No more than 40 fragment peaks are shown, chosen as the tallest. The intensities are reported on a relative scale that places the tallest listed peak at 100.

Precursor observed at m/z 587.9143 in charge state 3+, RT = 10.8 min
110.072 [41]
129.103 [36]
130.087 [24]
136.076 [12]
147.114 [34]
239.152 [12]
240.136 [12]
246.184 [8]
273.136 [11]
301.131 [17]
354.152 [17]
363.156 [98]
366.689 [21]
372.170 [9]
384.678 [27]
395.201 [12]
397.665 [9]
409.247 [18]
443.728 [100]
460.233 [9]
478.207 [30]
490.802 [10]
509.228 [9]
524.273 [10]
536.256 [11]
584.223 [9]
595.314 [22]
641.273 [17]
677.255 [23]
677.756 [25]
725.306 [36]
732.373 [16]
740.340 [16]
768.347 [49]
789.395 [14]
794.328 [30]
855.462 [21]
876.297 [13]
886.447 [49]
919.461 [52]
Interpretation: HYAHTDC(triox)PGHADYVK [90%]
Precursor mass error: -0.1 ppm
Organism: Homo sapiens
Order taken from the database: H1-Y2, T5-D6
Fragment matches:
  110.07 imm H
  129.10 y1-H2O
  130.09 y1-NH3
  136.08 imm Y
  147.11 y1
  246.18 y2
  273.14 a2
  301.13 b2
  363.16 b6++
  366.69 y6++
  372.17 b3
  395.20 y7++
  409.25 y3
  443.73 y8++
  478.21 int. PGHAD
  509.23 b4
  524.27 y4
  584.22 b10++
  595.31 y5
  641.27 int. PGHADY
  677.26 b12++
  677.76 b12++ isotope
  725.31 b6
  732.37 y6
  789.40 y7
  876.30 b7
  886.45 y8

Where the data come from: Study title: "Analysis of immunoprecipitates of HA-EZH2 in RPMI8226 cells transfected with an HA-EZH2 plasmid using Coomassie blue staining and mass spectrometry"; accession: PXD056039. The specimen is from Homo sapiens. Sample conditions: strain: RPMI8226; material: myeloma cell line immunoprecipitate; genotype: transfected with HA-EZH2 plasmid; treatment: anti-HA immunoprecipitation (bait HA-EZH2); extract: anti-HA immunoprecipitate, SDS-PAGE gel band, trypsin digest. Proteolysis was carried out with trypsin. Spectra were acquired by HCD fragmentation; the instrument was LTQ Orbitrap.